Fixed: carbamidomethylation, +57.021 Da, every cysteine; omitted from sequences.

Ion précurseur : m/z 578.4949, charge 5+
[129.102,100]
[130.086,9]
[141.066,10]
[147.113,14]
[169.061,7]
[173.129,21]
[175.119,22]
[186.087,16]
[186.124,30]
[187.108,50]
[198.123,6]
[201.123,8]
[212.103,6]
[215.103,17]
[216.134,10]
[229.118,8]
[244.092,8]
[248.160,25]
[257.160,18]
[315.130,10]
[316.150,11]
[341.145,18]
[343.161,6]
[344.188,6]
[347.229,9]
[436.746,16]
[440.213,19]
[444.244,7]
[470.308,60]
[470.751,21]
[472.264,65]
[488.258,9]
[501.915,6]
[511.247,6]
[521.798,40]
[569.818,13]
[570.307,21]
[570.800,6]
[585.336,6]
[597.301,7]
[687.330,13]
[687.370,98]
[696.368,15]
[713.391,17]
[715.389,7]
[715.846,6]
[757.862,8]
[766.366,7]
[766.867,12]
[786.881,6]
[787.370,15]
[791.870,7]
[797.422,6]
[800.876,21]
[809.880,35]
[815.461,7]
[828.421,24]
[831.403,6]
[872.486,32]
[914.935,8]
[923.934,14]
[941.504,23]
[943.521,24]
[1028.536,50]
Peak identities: 147.11 [y1 +K], 248.16 [y2 +T], 347.23 [y3 +V], 687.37 [y6 +PNE], 344.19 [y6^2], 815.46 [y7 +K], 872.49 [y8 +G], 436.75 [y8^2], 943.52 [y9 +A], 472.26 [y9^2], 521.80 [y10^2 +V], 186.09 [b2 +AN], 315.13 [b3 +E], 828.42 [b7], 715.85 [b12^2], 766.37 [b13^2 +T], 511.25 [b13^3], 809.88 [b14^2 +S], 923.93 [b16^2 +ID], 129.10 [y1-H2O], 130.09 [y1-NH3], 570.31 [y11-H2O^2], 570.80 [y11-NH3^2], 169.06 [b2-NH3], 800.88 [b14-H2O^2], 914.94 [b16-H2O^2], 173.13 [int. SI-CO], 186.12 [int. GK], 187.11 [int. DV-CO], 198.12 [int. SK-H2O], 201.12 [int. SI], 212.10 [int. PN], 215.10 [int. DV], 216.13 [int. SK], 229.12 [int. ID], 244.09 [int. NE], 257.16 [int. QK], 316.15 [int. SID], 341.15 [int. PNE], 343.16 [int. NEV], 440.21 [int. PNEV], 766.87 [b13^2 isotope]
Sequence: ANEQKKESKEEETSIDVAGKPNEVTK
Est. probability: 99%
Other candidates: none in contention
PTMs: none | Precursor error: -1.0 ppm | Matched intensity: 72% | From protein: Monocarboxylate transporter 1 (SLC16A1, P53985) | Location: 454-479 | Taxon: Homo sapiens | Observed mass: 2887.438 Da | Stretches of unproven order: A1-N2, Q4-E7, S8-E12, I15-D16, P21-E23

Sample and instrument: The sample analysed here came from Homo sapiens. Sample details: clinical group: histologically normal; time: fetal; material: ovary; extract: basic reversed-phase peptide fractionation; method: basic reversed-phase fractionation, LTQ Orbitrap Elite; fraction: 10. Digestion: trypsin. Fragmentation was done with HCD.